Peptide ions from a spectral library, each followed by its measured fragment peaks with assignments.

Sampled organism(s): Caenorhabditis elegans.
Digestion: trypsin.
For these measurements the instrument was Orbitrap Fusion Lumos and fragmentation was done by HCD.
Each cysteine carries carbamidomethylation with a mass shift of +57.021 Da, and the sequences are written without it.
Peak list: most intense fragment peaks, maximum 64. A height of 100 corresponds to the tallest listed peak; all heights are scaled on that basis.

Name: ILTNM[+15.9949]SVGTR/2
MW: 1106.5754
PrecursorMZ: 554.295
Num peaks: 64
148.076 3
175.120 6 y1
178.239 3
183.078 3
187.145 13 LT-CO internal
199.181 60 a2
200.104 6
215.140 8 LT internal
216.099 7 TN internal
218.151 2
219.114 11
227.177 29 b2
247.110 3
328.224 4 b3
333.189 21 y3
333.667 2 y6^2+
362.137 3
363.136 3 TNM[+15.9949] internal
390.690 9 y7^2+
400.210 3
400.701 5
423.695 2
432.259 10 y4
432.703 5 y8-NH3^2+
441.214 14 y8^2+
456.756 3
480.230 2
487.308 3
488.751 10 y9-H2O^2+
489.246 4 y9-NH3^2+
497.755 7 y9^2+
501.279 2 y5-H2O
513.296 4
519.292 29 y5
536.782 3
537.257 2
545.292 18 prec-H2O^2+
560.341 3
602.324 8 y6-CH4SO
616.344 4
631.377 2
666.324 20 y6
716.371 17 y7-CH4SO
745.395 8
763.344 3 y7-NH3
780.369 31 y7
799.403 2
800.399 3
817.419 68 y8-CH4SO
827.408 3
829.410 5
837.393 2
843.416 2
860.445 6
863.403 4 y8-H2O
864.400 5 y8-NH3
881.219 3
881.416 100 y8
891.411 6
892.384 3
893.414 13
908.450 19
930.501 7 y9-CH4SO
994.502 14 y9
Est. probability: 99%

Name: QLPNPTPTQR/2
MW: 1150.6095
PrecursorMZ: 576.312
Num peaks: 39
110.071 3
147.113 4
151.712 3
157.133 5
158.492 3
167.081 3
175.119 10 y1
178.234 4
178.249 6
178.493 3
184.109 6 PN-CO internal
185.129 5
196.145 10
197.128 12
209.103 5
212.103 30 PN internal
214.155 28 a2
224.139 13 b2-H2O
242.150 10 b2
350.193 8 y6^2+
455.740 15 y8^2+
456.247 5
501.280 19 y4
540.783 4
558.294 6
559.288 6
567.315 6
567.808 4
602.324 5 y5
608.787 5
654.561 4
699.380 72 y6
813.422 14 y7
868.330 4
893.452 4 y8-NH3
910.475 100 y8
938.436 5
943.524 8
1014.554 8
Est. probability: 99%

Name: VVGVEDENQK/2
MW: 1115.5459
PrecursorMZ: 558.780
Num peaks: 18
110.952 5
117.636 5
129.102 8 y1-H2O
132.074 6
134.180 8
141.903 6
171.150 55 a2
178.251 11
185.968 7
196.411 7
199.145 24 b2
256.168 15 b3
291.892 7
411.406 9
633.284 10 y5
762.333 31 y6
918.421 100 y8
1017.499 11 y9
Est. probability: 99%